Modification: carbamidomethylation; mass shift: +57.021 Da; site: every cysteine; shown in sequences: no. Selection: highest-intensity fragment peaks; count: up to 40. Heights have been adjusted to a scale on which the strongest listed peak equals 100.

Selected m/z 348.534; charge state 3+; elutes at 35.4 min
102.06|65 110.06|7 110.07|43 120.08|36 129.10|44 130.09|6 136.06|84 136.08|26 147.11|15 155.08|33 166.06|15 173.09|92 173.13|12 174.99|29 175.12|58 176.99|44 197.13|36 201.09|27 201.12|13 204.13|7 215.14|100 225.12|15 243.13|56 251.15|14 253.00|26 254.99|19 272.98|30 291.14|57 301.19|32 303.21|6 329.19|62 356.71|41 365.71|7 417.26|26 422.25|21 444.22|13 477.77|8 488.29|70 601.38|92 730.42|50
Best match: AELELANKR
Confidence in the match: 99%
Elemental formula: C44H78N14O15; Monoisotopic mass: 1042.5771 Da; Explained intensity: 41%; Observed mass: 1042.580 Da; Residues the ladder does not order: A1-E2
Annotated peaks:
y1	175.12
y2	303.21
y3	417.26
y4	488.29
y5	601.38
y5++	301.19
y6	730.42
y6++	365.71
y7++	422.25
b2	201.09
y6-H2O++	356.71
y8-H2O++	477.77
a2	173.09
immonium E	102.06

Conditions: Digestion protease: trypsin. Mass spectrometer: Q Exactive HF. Fragmentation method: HCD.